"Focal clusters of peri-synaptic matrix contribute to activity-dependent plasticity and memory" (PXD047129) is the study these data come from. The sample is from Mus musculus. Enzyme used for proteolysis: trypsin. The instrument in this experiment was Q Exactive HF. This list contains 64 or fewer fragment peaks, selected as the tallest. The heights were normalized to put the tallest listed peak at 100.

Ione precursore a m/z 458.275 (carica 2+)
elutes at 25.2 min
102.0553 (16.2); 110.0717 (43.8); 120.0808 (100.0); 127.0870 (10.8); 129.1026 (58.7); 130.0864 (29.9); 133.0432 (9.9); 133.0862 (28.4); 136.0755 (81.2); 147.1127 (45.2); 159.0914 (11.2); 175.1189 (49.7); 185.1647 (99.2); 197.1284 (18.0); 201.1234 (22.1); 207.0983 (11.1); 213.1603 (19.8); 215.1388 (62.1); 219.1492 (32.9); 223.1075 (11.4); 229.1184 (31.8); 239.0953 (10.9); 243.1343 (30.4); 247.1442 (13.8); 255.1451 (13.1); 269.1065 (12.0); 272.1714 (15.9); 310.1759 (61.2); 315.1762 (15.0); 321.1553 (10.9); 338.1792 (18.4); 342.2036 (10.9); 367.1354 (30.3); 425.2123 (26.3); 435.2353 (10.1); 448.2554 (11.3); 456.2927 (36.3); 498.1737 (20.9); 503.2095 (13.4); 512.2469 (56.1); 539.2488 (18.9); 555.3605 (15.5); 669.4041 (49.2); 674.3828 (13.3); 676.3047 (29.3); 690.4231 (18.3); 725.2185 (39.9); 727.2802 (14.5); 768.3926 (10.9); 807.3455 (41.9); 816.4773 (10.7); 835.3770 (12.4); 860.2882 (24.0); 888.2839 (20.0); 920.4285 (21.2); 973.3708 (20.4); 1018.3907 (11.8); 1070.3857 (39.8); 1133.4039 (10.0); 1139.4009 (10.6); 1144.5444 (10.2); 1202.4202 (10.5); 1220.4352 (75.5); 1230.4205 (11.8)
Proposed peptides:
- VFNVAIPR (very high)
Source protein: F-box only protein 3 (Fbxo3, Q9DC63); Taxon: Mus musculus; Neutral mass: 914.535 Da
Labelled peaks:
120.0808 → immonium F
175.1189 → y_1
219.1492 → a_2
247.1442 → b_2
255.1451 → y_2-NH3
272.1714 → y_2
456.2927 → y_4
555.3605 → y_5
669.4041 → y_6
816.4773 → y_7
Apparently also in the isolation window: LVELLMHNDYK (3+, m/z 458.91): y_1 147.1127, b_2 213.1603, y_2 310.1759, b_3 342.2036, y_4 539.2488, y_5 676.3047, y_6 807.3455, y_7 920.4285